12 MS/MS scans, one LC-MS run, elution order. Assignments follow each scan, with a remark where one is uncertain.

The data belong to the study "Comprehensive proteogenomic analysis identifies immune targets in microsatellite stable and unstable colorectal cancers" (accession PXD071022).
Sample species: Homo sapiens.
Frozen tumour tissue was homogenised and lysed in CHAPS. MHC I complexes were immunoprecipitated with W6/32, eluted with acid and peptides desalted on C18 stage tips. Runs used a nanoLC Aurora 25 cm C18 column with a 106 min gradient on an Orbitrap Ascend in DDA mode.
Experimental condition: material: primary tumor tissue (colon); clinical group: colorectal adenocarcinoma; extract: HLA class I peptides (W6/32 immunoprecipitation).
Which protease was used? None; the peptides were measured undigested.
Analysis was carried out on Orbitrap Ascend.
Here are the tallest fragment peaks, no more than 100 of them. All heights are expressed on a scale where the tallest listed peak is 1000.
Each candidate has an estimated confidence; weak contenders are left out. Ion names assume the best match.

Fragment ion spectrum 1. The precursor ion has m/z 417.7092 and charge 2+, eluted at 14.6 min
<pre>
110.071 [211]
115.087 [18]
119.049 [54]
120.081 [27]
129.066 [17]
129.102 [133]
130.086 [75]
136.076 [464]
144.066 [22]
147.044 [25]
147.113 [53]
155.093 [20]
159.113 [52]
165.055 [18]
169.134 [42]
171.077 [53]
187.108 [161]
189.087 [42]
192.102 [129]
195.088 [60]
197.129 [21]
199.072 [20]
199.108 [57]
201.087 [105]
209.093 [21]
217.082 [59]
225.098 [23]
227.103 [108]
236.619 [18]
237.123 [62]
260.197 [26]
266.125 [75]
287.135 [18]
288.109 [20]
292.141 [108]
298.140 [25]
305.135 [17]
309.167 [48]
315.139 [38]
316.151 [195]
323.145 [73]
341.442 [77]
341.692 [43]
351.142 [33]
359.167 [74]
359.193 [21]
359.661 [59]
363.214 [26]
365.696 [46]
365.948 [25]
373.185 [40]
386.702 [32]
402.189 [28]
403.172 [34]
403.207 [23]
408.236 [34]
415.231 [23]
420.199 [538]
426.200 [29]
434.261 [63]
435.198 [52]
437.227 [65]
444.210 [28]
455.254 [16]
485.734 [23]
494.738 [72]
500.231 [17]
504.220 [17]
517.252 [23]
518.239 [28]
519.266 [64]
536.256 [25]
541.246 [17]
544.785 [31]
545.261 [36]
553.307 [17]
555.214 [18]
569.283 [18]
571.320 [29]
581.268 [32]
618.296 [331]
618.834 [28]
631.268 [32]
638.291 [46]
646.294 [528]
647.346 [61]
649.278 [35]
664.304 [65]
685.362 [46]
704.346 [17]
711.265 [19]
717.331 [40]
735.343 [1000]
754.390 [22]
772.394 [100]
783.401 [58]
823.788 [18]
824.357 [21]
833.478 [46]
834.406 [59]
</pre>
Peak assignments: 316.151 y3 +PEA; 444.210 y4 +Q; 581.268 y5 +H; 638.291 y6 +G; 735.343 y7 +P; 197.129 b2 +VP; 519.266 b5 +GHQ; 373.185 b7^2 +PE; 201.087 y2-18; 298.140 y3-18; 426.200 y4-18; 717.331 y7-18; 359.167 y7-18^2; 359.661 y7-17^2; 169.134 a2; 834.406 precursor; 292.141 internal-PGH; 323.145 internal-GHQ; 420.199 internal-PGHQ; 517.252 internal-PGHQP; 646.294 internal-PGHQPE; 110.071 imm. H
Best match: VPGHQPEA
Est. probability: 98%
Formula: C36H55N11O12 | Monoisotopic mass: 833.4032 Da | Precursor mass error: +0.8 ppm | Precursor neutral mass: 833.404 Da

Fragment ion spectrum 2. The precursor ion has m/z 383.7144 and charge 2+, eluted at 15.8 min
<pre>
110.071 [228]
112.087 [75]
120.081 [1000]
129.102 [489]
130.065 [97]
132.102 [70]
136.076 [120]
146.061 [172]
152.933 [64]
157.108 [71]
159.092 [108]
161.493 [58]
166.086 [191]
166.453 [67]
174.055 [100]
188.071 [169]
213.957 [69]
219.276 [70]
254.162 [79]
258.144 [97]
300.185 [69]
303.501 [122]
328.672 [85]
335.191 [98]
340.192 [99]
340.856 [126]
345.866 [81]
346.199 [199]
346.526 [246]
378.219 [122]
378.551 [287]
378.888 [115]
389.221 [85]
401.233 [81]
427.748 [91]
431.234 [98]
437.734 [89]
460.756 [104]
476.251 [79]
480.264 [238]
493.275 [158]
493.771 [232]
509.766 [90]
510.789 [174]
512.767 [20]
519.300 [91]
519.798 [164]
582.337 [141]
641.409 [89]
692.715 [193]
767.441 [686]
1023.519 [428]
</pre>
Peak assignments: -
Best match: unassigned
Precursor neutral mass: 765.414 Da

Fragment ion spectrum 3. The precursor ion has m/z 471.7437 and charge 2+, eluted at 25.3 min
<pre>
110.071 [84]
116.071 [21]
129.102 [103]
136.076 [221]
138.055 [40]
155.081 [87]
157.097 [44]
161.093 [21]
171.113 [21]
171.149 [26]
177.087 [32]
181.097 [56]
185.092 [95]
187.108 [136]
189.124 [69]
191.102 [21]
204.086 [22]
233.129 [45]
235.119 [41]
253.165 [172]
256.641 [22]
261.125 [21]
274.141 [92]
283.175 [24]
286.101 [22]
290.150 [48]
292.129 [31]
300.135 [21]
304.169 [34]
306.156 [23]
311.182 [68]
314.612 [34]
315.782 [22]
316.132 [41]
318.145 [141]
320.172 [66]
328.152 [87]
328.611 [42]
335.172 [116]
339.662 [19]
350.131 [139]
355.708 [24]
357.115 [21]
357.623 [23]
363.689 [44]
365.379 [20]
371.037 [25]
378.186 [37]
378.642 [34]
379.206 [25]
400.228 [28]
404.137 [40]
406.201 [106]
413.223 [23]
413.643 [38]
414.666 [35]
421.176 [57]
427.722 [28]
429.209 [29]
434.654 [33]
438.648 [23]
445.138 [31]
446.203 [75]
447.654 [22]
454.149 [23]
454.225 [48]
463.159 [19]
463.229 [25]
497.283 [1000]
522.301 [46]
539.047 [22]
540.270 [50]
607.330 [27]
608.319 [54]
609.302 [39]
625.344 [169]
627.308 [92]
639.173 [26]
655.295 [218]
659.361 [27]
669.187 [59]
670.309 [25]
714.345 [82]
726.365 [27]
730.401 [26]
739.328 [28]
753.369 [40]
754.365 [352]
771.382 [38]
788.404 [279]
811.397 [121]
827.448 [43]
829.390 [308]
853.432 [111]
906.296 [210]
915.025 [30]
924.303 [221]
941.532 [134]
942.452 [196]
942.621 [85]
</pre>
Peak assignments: 187.108 y2 +PA; 400.228 y4 +GR; 497.283 y5 +P; 625.344 y6 +Q; 788.404 y7 +Y; 155.081 b2 +GP; 318.145 b3 +Y; 446.203 b4 +Q; 853.432 b8; 608.319 y6-17; 771.382 y7-17; 300.135 b3-18; 290.150 a3; 463.229 precursor-17^2; 311.182 internal-PGR; 136.076 imm. Y
Best match: GPYQPGRPA
Est. probability: 95%
Formula: C42H63N13O12 | Monoisotopic mass: 941.4719 Da | Precursor mass error: +1.0 ppm | Precursor neutral mass: 941.473 Da

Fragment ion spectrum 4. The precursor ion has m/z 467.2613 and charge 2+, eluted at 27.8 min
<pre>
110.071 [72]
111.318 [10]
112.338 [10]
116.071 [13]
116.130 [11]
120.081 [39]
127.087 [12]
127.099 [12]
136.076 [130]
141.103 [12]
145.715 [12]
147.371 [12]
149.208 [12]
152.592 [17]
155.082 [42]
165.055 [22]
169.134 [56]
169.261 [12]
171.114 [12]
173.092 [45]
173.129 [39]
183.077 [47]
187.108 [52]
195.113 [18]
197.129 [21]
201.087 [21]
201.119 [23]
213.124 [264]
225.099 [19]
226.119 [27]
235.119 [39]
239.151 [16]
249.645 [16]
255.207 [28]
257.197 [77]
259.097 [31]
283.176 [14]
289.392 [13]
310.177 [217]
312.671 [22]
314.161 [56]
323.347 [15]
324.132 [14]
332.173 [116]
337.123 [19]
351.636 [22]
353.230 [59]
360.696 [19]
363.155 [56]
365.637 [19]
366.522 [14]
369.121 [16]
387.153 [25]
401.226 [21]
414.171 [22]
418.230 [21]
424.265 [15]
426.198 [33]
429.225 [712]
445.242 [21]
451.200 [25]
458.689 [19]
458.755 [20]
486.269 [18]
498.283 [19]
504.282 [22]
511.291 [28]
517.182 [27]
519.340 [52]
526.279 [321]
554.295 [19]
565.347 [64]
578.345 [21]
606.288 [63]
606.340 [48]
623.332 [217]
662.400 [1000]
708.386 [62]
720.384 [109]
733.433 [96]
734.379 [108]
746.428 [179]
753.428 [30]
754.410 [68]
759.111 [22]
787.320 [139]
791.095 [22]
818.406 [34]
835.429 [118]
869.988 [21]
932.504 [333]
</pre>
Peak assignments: 116.071 y1 +P; 213.124 y2 +P; 310.177 y3 +P; 565.347 y5 +VR; 283.176 y5^2; 662.400 y6 +P; 733.433 y7 +A; 201.087 b2 +EA; 195.113 y2-18; 183.077 b2-18; 606.340 b6-18; 173.092 a2; 353.230 internal-PVR; 424.265 internal-APVR
Best match: EAAPVRPPP
Est. probability: 95%
Formula: C42H68N12O12 | Monoisotopic mass: 932.5080 Da | Precursor mass error: +0.1 ppm | Precursor neutral mass: 932.508 Da

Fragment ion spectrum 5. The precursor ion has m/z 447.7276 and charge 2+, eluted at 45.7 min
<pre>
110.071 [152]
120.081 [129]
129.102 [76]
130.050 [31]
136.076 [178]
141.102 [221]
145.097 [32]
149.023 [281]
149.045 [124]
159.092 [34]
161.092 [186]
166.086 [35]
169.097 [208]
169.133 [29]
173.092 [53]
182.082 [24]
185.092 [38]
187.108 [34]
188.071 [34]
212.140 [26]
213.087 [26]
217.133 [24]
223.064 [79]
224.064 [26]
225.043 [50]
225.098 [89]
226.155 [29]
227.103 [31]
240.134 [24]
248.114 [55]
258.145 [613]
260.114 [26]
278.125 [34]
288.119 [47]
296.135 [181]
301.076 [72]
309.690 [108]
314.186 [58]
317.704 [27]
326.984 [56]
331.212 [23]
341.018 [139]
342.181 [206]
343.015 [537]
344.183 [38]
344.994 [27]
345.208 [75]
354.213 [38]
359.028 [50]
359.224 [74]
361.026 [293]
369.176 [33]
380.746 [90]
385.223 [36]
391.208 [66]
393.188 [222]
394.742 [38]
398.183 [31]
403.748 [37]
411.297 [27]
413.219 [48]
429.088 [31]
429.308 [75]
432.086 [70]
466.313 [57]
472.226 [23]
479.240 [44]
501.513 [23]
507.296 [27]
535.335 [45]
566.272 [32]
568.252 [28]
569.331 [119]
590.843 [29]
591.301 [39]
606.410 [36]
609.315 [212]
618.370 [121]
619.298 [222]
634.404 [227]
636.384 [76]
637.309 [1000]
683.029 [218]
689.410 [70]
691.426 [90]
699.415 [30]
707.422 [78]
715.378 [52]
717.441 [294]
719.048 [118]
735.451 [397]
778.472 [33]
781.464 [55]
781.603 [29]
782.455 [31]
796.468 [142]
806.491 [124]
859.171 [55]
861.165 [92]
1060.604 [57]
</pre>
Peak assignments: 161.092 y2 +AA; 258.145 y3 +P; 225.098 b2 +HS; 296.135 b3 +A; 393.188 b4 +P; 637.309 b6 +PF; 240.134 y3-18; 278.125 b3-18; 472.226 b5-18; 619.298 b6-18; 609.315 a6; 342.181 internal-PPF; 413.219 internal-APPF; 110.071 imm. H; 120.081 imm. F
Best match: HSAPPFPAA
Est. probability: 90%
Formula: C42H59N11O11 | Monoisotopic mass: 893.4396 Da | Precursor mass error: +1.2 ppm | Precursor neutral mass: 893.441 Da

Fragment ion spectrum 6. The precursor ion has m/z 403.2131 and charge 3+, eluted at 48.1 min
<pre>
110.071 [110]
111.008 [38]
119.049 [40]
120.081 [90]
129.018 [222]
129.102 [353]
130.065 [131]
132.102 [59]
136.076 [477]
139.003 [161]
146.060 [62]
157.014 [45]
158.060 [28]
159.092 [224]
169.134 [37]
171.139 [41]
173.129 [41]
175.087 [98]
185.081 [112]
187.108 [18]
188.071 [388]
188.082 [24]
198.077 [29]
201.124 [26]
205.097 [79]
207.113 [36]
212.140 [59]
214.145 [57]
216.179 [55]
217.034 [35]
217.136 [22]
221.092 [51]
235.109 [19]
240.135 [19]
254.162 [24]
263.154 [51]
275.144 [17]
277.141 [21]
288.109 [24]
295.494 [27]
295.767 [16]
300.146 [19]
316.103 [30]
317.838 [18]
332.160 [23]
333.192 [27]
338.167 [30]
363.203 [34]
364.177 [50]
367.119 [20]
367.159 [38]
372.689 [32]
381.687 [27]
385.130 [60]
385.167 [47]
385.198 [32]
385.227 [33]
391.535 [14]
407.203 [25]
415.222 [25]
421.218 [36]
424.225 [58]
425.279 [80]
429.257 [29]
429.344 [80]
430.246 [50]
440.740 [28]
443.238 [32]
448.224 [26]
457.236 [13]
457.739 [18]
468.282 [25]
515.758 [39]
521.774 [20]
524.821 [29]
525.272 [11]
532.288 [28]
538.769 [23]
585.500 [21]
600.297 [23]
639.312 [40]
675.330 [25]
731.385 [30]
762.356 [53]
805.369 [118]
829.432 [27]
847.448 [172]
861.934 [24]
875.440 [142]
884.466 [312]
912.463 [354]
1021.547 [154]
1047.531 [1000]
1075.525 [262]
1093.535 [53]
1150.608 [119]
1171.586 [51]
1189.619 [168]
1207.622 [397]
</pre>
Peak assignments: 205.097 y1 +W; 333.192 y2 +K; 532.288 y8^2; 1150.608 y9 +S; 429.257 b4; 675.330 b6 +MD; 338.167 b6^2; 762.356 b7 +S; 381.687 b7^2; 875.440 b8 +L; 847.448 a8; 1207.622 precursor; 159.092 imm. W
Best match: GSKRMDSLKW
Est. probability: 90%
Formula: C52H86N16O15S | Monoisotopic mass: 1206.6179 Da | Precursor mass error: -0.4 ppm | Precursor neutral mass: 1206.617 Da

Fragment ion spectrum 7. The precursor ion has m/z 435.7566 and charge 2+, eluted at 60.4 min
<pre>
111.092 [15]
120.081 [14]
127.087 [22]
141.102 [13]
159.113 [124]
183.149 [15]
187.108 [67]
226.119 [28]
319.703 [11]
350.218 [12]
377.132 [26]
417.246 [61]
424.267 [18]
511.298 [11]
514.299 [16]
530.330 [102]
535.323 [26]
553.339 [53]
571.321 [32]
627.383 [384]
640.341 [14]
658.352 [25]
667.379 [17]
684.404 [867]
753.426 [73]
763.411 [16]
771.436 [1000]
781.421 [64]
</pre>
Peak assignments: 417.246 y3 +REL; 530.330 y4 +L; 627.383 y5 +P; 684.404 y6 +G; 771.436 y7 +S; 187.108 b2 +VS; 667.379 y6-17; 753.426 y7-18; 226.119 b3-18; 159.113 a2; 424.267 internal-GPLR
Best match: VSGPLREL
Est. probability: 95%
Formula: C38H67N11O12 | Monoisotopic mass: 869.4971 Da | Precursor mass error: +1.8 ppm | Precursor neutral mass: 869.499 Da

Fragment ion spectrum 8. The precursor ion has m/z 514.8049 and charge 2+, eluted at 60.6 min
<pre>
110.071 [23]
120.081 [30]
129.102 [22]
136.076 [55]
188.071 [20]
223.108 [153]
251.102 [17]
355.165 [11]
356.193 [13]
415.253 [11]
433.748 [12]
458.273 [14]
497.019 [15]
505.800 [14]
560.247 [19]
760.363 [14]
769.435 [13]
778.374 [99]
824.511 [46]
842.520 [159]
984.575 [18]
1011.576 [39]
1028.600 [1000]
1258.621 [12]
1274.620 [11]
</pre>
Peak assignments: 458.273 b4; 824.511 b7 +PLR; 505.800 precursor-18^2; 1028.600 precursor
Best match: RTVTPLRW
Est. probability: 60%
Precursor neutral mass: 1027.595 Da

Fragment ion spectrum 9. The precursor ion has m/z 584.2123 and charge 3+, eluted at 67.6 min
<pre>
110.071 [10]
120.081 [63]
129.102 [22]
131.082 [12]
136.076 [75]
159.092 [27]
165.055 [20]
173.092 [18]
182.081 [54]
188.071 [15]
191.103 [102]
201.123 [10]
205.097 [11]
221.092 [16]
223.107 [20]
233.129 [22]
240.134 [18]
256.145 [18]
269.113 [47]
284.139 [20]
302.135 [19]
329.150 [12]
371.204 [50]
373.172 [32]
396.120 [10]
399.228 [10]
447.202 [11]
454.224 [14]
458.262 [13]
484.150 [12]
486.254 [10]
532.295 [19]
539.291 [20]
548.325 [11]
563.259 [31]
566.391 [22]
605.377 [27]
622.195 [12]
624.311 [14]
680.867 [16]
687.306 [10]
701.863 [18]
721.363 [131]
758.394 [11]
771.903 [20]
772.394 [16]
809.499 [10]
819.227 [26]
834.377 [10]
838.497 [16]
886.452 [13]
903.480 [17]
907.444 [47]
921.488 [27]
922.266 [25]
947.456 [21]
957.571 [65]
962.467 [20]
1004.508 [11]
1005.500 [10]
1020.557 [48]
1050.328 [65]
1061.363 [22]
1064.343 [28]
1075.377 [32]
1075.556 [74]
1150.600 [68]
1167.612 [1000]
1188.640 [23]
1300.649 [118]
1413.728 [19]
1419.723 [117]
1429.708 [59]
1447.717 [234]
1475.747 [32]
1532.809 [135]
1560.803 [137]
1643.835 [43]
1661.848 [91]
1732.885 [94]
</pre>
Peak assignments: -
Best match: no confident match
Precursor neutral mass: 1749.615 Da

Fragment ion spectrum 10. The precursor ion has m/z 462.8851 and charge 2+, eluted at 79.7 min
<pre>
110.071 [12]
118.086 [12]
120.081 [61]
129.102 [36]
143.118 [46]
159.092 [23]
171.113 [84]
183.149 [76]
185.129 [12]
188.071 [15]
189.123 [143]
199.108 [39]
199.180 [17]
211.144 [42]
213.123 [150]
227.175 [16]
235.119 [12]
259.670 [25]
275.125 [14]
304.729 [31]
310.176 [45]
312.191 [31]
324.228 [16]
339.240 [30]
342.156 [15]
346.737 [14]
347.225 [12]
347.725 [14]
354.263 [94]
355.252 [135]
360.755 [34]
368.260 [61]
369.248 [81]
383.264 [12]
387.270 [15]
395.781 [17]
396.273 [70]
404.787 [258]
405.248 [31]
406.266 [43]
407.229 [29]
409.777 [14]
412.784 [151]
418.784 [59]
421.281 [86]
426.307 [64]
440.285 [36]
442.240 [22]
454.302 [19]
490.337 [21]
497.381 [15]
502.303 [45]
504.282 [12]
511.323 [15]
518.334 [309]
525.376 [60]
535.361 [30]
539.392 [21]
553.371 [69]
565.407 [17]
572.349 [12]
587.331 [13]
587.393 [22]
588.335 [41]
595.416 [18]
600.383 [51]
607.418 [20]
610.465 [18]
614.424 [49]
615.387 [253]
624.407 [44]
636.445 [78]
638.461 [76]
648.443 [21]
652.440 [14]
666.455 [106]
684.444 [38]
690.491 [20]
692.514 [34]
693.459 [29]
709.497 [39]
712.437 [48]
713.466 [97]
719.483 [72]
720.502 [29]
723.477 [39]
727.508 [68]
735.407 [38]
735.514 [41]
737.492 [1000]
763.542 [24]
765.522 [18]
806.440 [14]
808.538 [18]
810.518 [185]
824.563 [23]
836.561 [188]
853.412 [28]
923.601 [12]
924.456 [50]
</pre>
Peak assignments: -
Best match: none found
Precursor neutral mass: 923.756 Da
Several fragments fit a peptide of similar m/z: TPIKLLAVA (2+), giving 189.123 y2; 199.108 b2; 312.191 b3; 440.285 b4; 553.371 b5; 614.424 y6; 666.455 b6; 727.508 y7; 737.492 b7; 824.563 y8; 836.561 b8

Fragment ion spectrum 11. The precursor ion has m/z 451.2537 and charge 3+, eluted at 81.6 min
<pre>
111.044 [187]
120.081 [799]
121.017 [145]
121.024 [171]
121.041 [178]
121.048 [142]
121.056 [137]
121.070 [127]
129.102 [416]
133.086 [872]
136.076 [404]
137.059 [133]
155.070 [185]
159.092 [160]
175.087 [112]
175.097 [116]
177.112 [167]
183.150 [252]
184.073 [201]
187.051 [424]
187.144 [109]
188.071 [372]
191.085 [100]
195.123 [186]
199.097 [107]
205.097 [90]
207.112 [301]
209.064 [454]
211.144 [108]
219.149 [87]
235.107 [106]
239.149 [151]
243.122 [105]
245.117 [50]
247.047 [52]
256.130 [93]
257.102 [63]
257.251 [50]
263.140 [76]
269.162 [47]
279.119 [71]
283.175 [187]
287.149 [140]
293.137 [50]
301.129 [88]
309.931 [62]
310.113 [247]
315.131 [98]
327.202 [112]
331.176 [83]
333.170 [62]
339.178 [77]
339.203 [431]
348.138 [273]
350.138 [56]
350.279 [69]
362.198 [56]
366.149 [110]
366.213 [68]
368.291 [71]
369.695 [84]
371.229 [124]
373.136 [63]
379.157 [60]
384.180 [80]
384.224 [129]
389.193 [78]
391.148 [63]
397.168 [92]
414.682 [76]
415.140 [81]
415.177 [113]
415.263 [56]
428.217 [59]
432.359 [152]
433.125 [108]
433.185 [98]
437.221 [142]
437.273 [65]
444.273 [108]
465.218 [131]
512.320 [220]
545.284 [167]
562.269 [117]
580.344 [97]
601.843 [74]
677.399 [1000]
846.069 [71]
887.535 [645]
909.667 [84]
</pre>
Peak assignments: 580.344 y5; 677.399 y6 +P; 339.203 y6^2; 887.535 y8 +PI; 444.273 y8^2; 366.149 b3 +MSF; 465.218 b4 +V; 562.269 b5 +P; 601.843 y11-18^2; 348.138 b3-18; 191.085 a2; 437.221 a4; 256.130 internal-PGT; 384.224 internal-PGTK; 512.320 internal-PGTKK; 120.081 imm. F
Best match: MSFVPIPGTKKF
Est. probability: 90%
Formula: C65H102N14O15S | Monoisotopic mass: 1350.7370 Da | Precursor mass error: +1.7 ppm | Precursor neutral mass: 1350.739 Da

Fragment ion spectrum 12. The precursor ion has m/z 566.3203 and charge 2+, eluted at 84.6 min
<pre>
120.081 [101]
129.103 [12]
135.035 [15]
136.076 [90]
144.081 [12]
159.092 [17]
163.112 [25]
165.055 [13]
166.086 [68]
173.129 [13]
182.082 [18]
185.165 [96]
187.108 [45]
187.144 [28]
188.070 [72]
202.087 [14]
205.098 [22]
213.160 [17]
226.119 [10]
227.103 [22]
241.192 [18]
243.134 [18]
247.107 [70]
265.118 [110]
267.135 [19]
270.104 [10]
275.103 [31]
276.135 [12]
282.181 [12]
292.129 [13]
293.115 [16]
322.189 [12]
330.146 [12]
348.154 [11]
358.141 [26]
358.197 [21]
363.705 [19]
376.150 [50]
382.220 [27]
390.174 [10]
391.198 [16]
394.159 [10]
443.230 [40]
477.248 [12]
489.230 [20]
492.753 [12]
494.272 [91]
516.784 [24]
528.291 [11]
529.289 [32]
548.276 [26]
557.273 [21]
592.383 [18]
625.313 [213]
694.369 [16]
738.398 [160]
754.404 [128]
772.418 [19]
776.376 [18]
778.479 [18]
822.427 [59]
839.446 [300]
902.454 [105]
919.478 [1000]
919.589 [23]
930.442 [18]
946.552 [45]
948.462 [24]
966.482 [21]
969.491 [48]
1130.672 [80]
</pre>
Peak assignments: 166.086 y1 +F; 391.198 y3 +PQ; 694.369 y5 +RF; 822.427 y6 +Q; 919.478 y7 +P; 516.784 y8^2 +L; 213.160 b2 +VL; 276.135 y2-18; 902.454 y7-17; 185.165 a2; 382.220 internal-PQR; 529.289 internal-PQRF; 754.404 internal-PQRFPQ; 120.081 imm. F
Best match: VLPQRFPQF
Est. probability: 95%
Formula: C55H82N14O12 | Monoisotopic mass: 1130.6237 Da | Precursor mass error: +2.1 ppm | Precursor neutral mass: 1130.626 Da
Another precursor seems to contribute: EYTLMRATF (2+), giving 267.135 y2; 293.115 b2; 394.159 b3; 494.272 y4; 625.313 y5; 738.398 y6; 839.446 y7